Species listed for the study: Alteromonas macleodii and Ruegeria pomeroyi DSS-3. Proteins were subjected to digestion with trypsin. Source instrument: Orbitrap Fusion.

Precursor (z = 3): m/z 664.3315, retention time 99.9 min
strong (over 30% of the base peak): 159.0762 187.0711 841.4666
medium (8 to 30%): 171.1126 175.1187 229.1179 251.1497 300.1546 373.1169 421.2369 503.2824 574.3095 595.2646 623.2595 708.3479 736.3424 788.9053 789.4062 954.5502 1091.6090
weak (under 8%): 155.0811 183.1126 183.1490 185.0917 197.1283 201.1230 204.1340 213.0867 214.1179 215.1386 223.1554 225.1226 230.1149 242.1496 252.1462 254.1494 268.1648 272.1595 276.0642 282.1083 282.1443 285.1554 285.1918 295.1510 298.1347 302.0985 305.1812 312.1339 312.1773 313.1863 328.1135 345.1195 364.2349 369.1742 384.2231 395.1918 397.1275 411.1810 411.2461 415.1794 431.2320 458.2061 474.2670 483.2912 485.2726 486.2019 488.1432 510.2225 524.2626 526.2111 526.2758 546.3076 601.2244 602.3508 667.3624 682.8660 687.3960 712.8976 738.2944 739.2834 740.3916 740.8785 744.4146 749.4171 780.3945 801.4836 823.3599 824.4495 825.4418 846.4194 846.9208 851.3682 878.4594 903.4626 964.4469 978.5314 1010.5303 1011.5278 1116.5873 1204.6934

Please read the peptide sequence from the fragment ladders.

The uncharged mass of the precursor at m/z 664.3315 (3+) is 1989.973 Da.

Series: y; read from: C-terminus; start: water plus a proton (19.018):
y1 175.1187: +156.1009 = R
y2 312.1773: +137.0586 = H
y3 411.2461: +99.0688 = V
y4 574.3095: +163.0634 = Y
y5 687.3960: +113.0865 = L/I
y6 744.4146: +57.0186 = G
y7 841.4666: +97.0520 = P
y8 954.5502: +113.0836 = L/I
y9 1091.6090: +137.0588 = H
y10 1204.6934: +113.0844 = L/I
Last y ion to MH+: 786.29 = unidentified residues

b series | from N-terminus | start H+ (1.007):
b? 187.0711: +186.0638 = a gap, perhaps W, or A + D, or E + G
b? 300.1546: +113.0835 = L/I
b? 415.1794: +115.0248 = D

Given the precursor mass, the b ion at 415.1794 and the y ion at 1204.6934 break bonds that are 372.11 apart: unidentified residues

What the steps support is [gap 186.0638]LD[gap 372.11]LHLPGLYVHR; they leave the rest open. L stands for leucine or isoleucine, which have the same mass.

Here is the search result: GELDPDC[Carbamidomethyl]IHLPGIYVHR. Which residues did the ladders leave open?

The gap of 186.0638 is GE, calculated 186.064.
The gap of 372.11 is PDC[Carbamidomethyl], calculated 372.110.
The peptide's calculated mass is 1989.973 Da.

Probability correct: 0.99
Matched peaks:
841.4666,y7+
187.0711,b2+
159.0762,a2+
789.4062,y13++ 13C
788.9053,y13++
1091.6090,y9+
736.3424,PDC[Carbamidomethyl]IHL internal
954.5502,y8+
623.2595,PDC[Carbamidomethyl]IH internal
373.1169,PDC[Carbamidomethyl] internal
175.1187,y1+
229.1179,LD internal
421.2369,y7++
574.3095,y4+
300.1546,b3+
251.1497,IH internal
486.2019,PDC[Carbamidomethyl]I internal
744.4146,y6+
201.1230,LD-CO internal
213.0867,DP internal
312.1773,y2+
846.9208,y14++ 13C
223.1554,IH-CO internal
411.1810,C[Carbamidomethyl]IH internal
682.8660,y11++
846.4194,y14++
411.2461,y3+
268.1648,LPG internal
282.1443,b3-H2O+
415.1794,b4+
1204.6934,y10+
185.0917,DP-CO internal
488.1432,DPDC[Carbamidomethyl] internal
155.0811,PG internal
272.1595,a3+
546.3076,y9++
526.2111,DC[Carbamidomethyl]IH internal
295.1510,y2-NH3+
524.2626,C[Carbamidomethyl]IHL internal
364.2349,IHL internal
328.1135,DPD internal
780.3945,y13-NH3++
687.3960,y5+
276.0642,DC[Carbamidomethyl] internal
Another precursor seems to contribute: AVAAAVLGDGNAVEFVPTTGK, 3+, precursor 663.02. Ions: b2+ 171.1126, y2+ 204.1340, b3+ 242.1496, y3+ 305.1812, b4+ 313.1863, b5+ 384.2231, b6+ 483.2912, y5+ 503.2824, y6+ 602.3508, y7+ 749.4171, b10+ 825.4418, y8+ 878.4594, b12+ 1010.5303